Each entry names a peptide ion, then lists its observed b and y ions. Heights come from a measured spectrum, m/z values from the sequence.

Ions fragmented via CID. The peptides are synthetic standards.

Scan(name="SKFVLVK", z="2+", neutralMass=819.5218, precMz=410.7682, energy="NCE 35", ions=[(605.402,100,"y_5"),(216.134,19,"b_2"),(458.334,13,"y_4"),(674.424,13,"b_6"),(359.265,10,"y_3"),(147.113,7,"y_1"),(367.252,7,"y_6^2+"),(363.203,5,"b_3"),(575.355,5,"b_5"),(246.181,4,"y_2"),(462.271,4,"b_4")])

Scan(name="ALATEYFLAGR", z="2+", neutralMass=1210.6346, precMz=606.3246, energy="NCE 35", ions=[(726.393,100,"y_6"),(1027.521,70,"y_9"),(563.330,57,"y_5"),(956.484,55,"y_8"),(303.178,44,"y_3"),(416.262,43,"y_4"),(855.436,41,"y_7"),(980.509,41,"b_9"),(909.472,36,"b_8"),(232.140,34,"y_2"),(486.256,30,"b_5"),(796.388,26,"b_7"),(649.319,19,"b_6"),(514.264,18,"y_9^2+"),(256.166,12,"b_3"),(357.213,11,"b_4"),(185.128,10,"b_2"),(1037.530,7,"b_10"),(478.745,5,"y_8^2+"),(570.806,3,"y_10^2+"),(175.119,2,"y_1"),(428.222,2,"y_7^2+")])

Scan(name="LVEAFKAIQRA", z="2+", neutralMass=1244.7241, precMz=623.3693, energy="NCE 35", ions=[(558.336,100,"y_5"),(500.795,58,"b_9^2+"),(578.846,52,"b_10^2+"),(686.431,45,"y_6"),(517.293,38,"y_9^2+"),(566.827,27,"y_10^2+"),(833.499,27,"y_7"),(1033.579,25,"y_9"),(452.772,20,"y_8^2+"),(487.299,20,"y_4"),(904.536,20,"y_8"),(343.719,15,"y_6^2+"),(374.215,12,"y_3"),(413.239,12,"b_4"),(560.308,12,"b_5"),(1000.583,12,"b_9"),(213.160,10,"b_2"),(759.440,8,"b_7"),(872.524,8,"b_8"),(342.202,5,"b_3"),(246.156,2,"y_2"),(417.253,2,"y_7^2+"),(688.403,2,"b_6")])

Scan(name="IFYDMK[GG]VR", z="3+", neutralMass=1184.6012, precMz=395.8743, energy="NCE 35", ions=[(463.232,100,"y_6^2+"),(536.766,65,"y_7^2+"),(261.160,29,"b_2"),(324.187,28,"y_4^2+"),(274.187,26,"y_2"),(516.325,15,"y_3"),(539.250,11,"b_4"),(175.119,9,"y_1"),(258.666,9,"y_3^2+"),(647.366,7,"y_4"),(381.700,6,"y_5^2+"),(762.393,6,"y_5"),(456.718,4,"b_6^2+"),(670.291,3,"b_5"),(424.223,2,"b_3")])

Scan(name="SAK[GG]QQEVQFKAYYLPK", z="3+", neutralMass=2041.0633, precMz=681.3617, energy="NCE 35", ions=[(628.856,100,"y_10^2+"),(821.435,25,"y_13^2+"),(942.504,19,"y_14^2+"),(401.214,12,"b_3"),(757.406,12,"y_12^2+"),(754.413,7,"y_6"),(579.321,6,"y_9^2+"),(693.377,6,"y_11^2+"),(244.166,5,"y_2"),(786.374,5,"b_6"),(899.960,5,"b_14^2+"),(843.418,4,"b_13^2+"),(885.442,4,"b_7"),(515.292,3,"y_8^2+"),(657.331,3,"b_5"),(882.508,3,"y_7"),(1029.577,3,"y_8"),(357.250,2,"y_3"),(441.758,2,"y_7^2+"),(529.273,2,"b_4"),(644.836,2,"b_10^2+"),(1013.501,2,"b_8"),(520.313,1,"y_4"),(1157.635,1,"y_9"),(1160.569,1,"b_9")])